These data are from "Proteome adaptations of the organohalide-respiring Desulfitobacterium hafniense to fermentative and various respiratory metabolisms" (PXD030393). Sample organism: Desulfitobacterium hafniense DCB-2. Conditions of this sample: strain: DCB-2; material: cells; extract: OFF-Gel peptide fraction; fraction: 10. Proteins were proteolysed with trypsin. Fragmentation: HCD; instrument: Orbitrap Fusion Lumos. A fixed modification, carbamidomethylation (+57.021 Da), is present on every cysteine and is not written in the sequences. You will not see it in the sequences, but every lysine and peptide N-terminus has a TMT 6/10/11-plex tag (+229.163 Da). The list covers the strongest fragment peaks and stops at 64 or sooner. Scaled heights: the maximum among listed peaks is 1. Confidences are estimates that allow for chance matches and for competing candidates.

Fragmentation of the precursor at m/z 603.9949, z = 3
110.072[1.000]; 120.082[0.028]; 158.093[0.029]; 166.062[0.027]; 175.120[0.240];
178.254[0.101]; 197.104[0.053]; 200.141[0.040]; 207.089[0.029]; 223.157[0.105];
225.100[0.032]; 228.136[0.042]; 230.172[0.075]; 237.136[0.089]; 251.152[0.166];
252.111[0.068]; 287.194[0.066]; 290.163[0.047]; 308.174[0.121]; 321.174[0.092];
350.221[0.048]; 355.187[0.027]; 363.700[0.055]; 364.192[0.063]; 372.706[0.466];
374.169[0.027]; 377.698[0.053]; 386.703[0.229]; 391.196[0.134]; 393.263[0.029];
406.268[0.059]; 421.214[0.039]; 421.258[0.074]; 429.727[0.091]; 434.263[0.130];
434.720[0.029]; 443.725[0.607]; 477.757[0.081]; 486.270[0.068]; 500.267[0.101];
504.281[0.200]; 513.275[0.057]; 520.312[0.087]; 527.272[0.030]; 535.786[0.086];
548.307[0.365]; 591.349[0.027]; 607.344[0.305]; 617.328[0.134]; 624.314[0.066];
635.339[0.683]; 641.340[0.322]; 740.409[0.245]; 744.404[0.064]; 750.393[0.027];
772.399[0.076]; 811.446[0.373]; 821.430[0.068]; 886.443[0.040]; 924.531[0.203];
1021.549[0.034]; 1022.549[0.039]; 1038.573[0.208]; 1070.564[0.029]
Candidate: GFNSHNLAVHLSER 99%
Modifications: only the fixed ones | Chemical formula: C76[13C]4H125N24[15N]O23 | Calculated mass: 1808.9485 Da | Mass error: +7.9 ppm | Explained intensity: 86% | From protein: phospholipase D (Dhaf_2987, B8FYT7) | Location: 150-163
Peak assignments:
110.072[1.000] (imm(H)); 120.082[0.028] (imm(F)); 158.093[0.029] (y1-NH3); 166.062[0.027] (?); 175.120[0.240] (y1);
178.254[0.101] (?); 197.104[0.053] (int. SH-CO); 200.141[0.040] (int. NL-CO); 207.089[0.029] (int. SH-H2O); 223.157[0.105] (int. HL-CO);
225.100[0.032] (int. SH); 228.136[0.042] (int. NL); 230.172[0.075] (tag ion); 237.136[0.089] (int. VH); 251.152[0.166] (int. HL);
252.111[0.068] (int. HN); 287.194[0.066] (b1); 290.163[0.047] (?); 308.174[0.121] (int. AVH); 321.174[0.092] (y5++);
350.221[0.048] (int. VHL); 355.187[0.027] (?); 363.700[0.055] (?); 364.192[0.063] (?); 372.706[0.466] (?);
374.169[0.027] (y3-NH3); 377.698[0.053] (b5-H2O++); 386.703[0.229] (b5++); 391.196[0.134] (y3); 393.263[0.029] (?);
406.268[0.059] (a2); 421.214[0.039] (?); 421.258[0.074] (int. LAVH); 429.727[0.091] (?); 434.263[0.130] (b2);
434.720[0.029] (b6-H2O++); 443.725[0.607] (b6++); 477.757[0.081] (?); 486.270[0.068] (y4-H2O); 500.267[0.101] (b7++);
504.281[0.200] (y4); 513.275[0.057] (?); 520.312[0.087] (a3); 527.272[0.030] (b8-NH3++); 535.786[0.086] (b8++);
548.307[0.365] (b3); 591.349[0.027] (?); 607.344[0.305] (a4); 617.328[0.134] (b4-H2O); 624.314[0.066] (y5-NH3);
635.339[0.683] (b4); 641.340[0.322] (y5); 740.409[0.245] (y6); 744.404[0.064] (a5); 750.393[0.027] (?);
772.399[0.076] (b5); 811.446[0.373] (y7); 821.430[0.068] (?); 886.443[0.040] (b6); 924.531[0.203] (y8);
1021.549[0.034] (y9-NH3); 1022.549[0.039] (y9-NH3 isotope); 1038.573[0.208] (y9); 1070.564[0.029] (b8)